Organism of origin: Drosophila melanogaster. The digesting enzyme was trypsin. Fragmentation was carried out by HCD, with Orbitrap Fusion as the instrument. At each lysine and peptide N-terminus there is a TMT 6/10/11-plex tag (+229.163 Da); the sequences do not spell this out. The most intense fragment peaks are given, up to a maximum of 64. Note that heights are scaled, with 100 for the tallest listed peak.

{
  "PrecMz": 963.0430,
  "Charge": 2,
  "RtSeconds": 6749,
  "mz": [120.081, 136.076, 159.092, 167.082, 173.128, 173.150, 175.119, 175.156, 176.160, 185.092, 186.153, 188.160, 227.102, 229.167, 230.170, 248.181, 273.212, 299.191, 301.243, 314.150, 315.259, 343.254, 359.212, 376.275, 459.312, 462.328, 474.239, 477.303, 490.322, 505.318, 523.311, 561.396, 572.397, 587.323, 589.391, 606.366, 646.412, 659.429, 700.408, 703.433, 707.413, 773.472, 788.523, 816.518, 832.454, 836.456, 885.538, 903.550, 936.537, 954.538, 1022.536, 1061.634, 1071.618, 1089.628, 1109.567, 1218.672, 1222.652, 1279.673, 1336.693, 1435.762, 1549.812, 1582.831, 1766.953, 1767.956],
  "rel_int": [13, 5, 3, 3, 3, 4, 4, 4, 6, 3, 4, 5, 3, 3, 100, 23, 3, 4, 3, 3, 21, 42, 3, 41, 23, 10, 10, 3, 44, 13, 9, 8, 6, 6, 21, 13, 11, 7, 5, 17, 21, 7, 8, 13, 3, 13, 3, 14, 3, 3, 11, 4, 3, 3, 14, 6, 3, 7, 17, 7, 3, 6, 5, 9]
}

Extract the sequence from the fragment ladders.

With a charge of 2+, the precursor at m/z 963.0430 amounts to 1924.071 Da as a neutral molecule.

y series, C-terminal end first, starting from the mass of water plus a proton (19.018):
y1 376.275: +357.257 = K(+229.16)
y2 505.318: +129.043 = E
y3 606.366: +101.048 = T
y4 707.413: +101.047 = T
y5 836.456: +129.043 = E
y6 1022.536: +186.080 = W
y7 1109.567: +87.031 = S
y8 1222.652: +113.085 = L/I
y9 1279.673: +57.021 = G
y10 1336.693: +57.020 = G
y11 1435.762: +99.069 = V
y12 1582.831: +147.069 = F
Subtract the last y ion from the whole peptide (MH+): 342.25 = L/I with the terminal +229.16

b series, read from the N-terminus, starting from a proton (1.007):
b1 343.254: +342.247 = L/I with the terminal +229.16
b2 490.322: +147.068 = F
b3 589.391: +99.069 = V
b4 646.412: +57.021 = G
b5 703.433: +57.021 = G
b6 816.518: +113.085 = L/I
b7 903.550: +87.032 = S
b8 1089.628: +186.078 = W
b9 1218.672: +129.044 = E
b ion 1549.812: +331.140 = an unresolved gap
From: last b ion; to: whole peptide (MH+ - H2O); difference: 357.26 = K(+229.16)

Match = LFVGGLSWETTEK, mass (calc.) = 1924.071 Da. Note that the steps do not separate L from I.

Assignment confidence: firm
Peaks accounted for: {"intact tag": 230.170, "b2": 490.322, "b1": 343.254, "y1": 376.275, "a1": 315.259, "b3": 589.391, "y4": 707.413, "b5": 703.433, "y10": 1336.693, "b7": 903.550, "y7": 1109.567, "y2": 505.318, "b6": 816.518, "imm(F)": 120.081, "y3": 606.366, "y5": 836.456, "b4": 646.412, "y6": 1022.536, "a2": 462.328, "a3": 561.396, "a6": 788.523, "y9": 1279.673, "y11": 1435.762, "b9": 1218.672, "y12": 1582.831, "a8": 1061.634, "b8": 1089.628, "y8": 1222.652, "b7-18": 885.538, "imm(W)": 159.092, "b8-18": 1071.618, "b12": 1549.812}